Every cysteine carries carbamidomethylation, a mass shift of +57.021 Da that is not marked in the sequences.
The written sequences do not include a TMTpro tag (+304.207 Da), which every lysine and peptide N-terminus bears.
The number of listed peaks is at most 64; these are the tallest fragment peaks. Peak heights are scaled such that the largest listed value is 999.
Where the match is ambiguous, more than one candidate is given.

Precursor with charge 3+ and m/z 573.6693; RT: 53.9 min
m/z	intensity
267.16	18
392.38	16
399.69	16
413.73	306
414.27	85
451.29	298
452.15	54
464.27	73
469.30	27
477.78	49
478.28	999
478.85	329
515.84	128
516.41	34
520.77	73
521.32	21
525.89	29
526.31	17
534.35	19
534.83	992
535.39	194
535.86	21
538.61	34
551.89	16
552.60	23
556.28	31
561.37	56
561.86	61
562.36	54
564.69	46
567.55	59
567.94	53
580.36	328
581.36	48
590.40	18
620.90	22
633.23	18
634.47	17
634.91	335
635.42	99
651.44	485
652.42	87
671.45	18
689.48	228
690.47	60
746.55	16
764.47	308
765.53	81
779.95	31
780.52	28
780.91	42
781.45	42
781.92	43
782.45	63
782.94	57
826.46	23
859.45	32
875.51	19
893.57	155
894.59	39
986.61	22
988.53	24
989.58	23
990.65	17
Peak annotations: 451.29: y1 +K, 580.36: y2 +E, 651.44: y3 +A, 764.47: y4 +L, 893.57: y5 +E, 515.84: y6²⁺ +H, 590.40: b3 +SPT, 689.48: b4 +V, 826.46: b5 +H, 413.73: b5²⁺, 478.28: b6²⁺ +E, 534.83: b7²⁺ +L, 634.91: b9²⁺ +AE, 452.15: y1 isotope, 581.36: y2 isotope, 652.42: y3 isotope, 690.47: b4 isotope, 765.53: y4 isotope, 894.59: y5 isotope
Plausible peptides:
* SPTVHELAEK, 0.99
Formula: C64[13C]14H129N15[15N]4O23; Monoisotopic mass: 1717.9860 Da; Share of listed intensity explained: 70%; Source protein: RNA polymerase sigma factor (KY5_5371c, A0A291QFA0); Protein's organism: Streptomyces formicae; Measured neutral mass: 1717.986 Da; Residues whose order the peaks leave open: S1-T3

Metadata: The biological material was derived from Streptomyces formicae. Conditions of this sample: material: whole-cell biomass; medium: SFM agar; time: 5 days growth. The digest was prepared with trypsin. Spectra from Orbitrap Eclipse, fragmentation method CID. MS2 resolution: low (0.5 m/z tolerance).